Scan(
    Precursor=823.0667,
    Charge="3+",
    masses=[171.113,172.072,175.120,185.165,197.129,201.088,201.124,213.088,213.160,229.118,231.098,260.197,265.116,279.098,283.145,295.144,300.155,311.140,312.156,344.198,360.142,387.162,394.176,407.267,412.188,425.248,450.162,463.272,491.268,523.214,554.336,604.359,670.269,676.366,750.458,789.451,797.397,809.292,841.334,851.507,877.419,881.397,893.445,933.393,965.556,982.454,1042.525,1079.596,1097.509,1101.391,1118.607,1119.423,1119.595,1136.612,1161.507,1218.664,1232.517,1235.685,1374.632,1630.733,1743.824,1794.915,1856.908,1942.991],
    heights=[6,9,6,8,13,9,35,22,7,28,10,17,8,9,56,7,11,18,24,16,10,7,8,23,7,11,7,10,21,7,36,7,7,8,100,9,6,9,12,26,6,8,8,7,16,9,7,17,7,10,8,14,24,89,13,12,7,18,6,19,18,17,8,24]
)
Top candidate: FYTEEGNYDLVGNNTPVFFIK
Confidence: 0.99
Other contenders: none in contention
Matched intensity: 71%
Ion assignments: 260.20 is y_2 +IK, 407.27 is y_3 +F, 554.34 is y_4 +F, 750.46 is y_6 +PV, 851.51 is y_7 +T, 965.56 is y_8 +N, 1079.60 is y_9 +N, 1136.61 is y_10 +G, 1235.69 is y_11 +V, 311.14 is b_2 +FY, 412.19 is b_3 +T, 670.27 is b_5 +EE, 841.33 is b_7 +GN, 1119.42 is b_9 +YD, 1232.52 is b_10 +L, 1118.61 is y_10-H2O, 1119.60 is y_10-NH3, 1218.66 is y_11-NH3, 394.18 is b_3-H2O, 523.21 is b_4-H2O, 283.15 is a_2, 172.07 is int GN, 185.17 is int LV-CO, 197.13 is int PV, 201.12 is int DL-CO, 213.09 is int TE-H2O, 213.16 is int LV, 229.12 is int DL, 231.10 is int TE, 279.10 is int YD, 295.14 is int FF, 344.20 is int PVF, 360.14 is int TEE, 387.16 is int GNNT, 450.16 is int GNYD, 491.27 is int PVFF

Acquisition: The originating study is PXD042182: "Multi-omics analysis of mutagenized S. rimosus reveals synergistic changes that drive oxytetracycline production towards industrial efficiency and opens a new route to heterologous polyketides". The sample is from Streptomyces rimosus subsp. rimosus. Experimental condition: material: cells. The peptides come from proteins digested with trypsin. Spectra from Q Exactive HF. Fragment m/z values are singly charged equivalents where a charge could be assigned, and as recorded otherwise.